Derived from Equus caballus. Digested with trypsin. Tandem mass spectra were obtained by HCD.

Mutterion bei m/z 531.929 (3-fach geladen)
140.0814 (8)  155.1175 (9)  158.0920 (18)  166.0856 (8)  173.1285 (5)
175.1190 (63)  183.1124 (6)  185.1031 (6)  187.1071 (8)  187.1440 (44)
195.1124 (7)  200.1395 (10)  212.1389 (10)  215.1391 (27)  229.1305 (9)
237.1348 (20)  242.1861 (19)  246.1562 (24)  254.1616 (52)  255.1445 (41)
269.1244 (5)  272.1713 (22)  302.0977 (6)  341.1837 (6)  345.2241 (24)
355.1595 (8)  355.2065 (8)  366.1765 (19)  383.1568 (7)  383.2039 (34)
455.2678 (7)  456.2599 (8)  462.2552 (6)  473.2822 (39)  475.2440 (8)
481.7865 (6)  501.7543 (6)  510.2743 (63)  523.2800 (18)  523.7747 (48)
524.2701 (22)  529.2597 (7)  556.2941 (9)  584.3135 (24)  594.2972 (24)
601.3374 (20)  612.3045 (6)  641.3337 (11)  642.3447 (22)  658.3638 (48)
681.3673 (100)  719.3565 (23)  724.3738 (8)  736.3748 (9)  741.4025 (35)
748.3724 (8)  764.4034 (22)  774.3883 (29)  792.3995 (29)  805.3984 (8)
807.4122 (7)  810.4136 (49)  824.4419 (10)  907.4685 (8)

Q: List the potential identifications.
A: LKEGDVM[Oxidation]M[Oxidation]GQQVAR - high, 99%

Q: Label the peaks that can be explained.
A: 175.1190 y(1) | 246.1562 y(2) | 345.2241 y(3) | 473.2822 y(4) | 601.3374 y(5) | 658.3638 y(6) | 805.3984 y(7) | 242.1861 b(2) | 642.3447 b(6) | 158.0920 y(1)-NH3 | 229.1305 y(2)-NH3 | 456.2599 y(4)-NH3 | 584.3135 y(5)-NH3 | 641.3337 y(6)-NH3 | 741.4025 y(7)-CH4SO | 302.0977 int(EGD)

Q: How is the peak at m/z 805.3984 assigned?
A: m/z 805.3984: y(7), the last 7 residues (MGQQVAR), charge 1+.

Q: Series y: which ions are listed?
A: y1, y2, y3, y4, y5, y6 and y7.

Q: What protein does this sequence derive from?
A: Prostaglandin reductase 1 (PTGR1, A0A9L0S2F1), residues 57 to 70.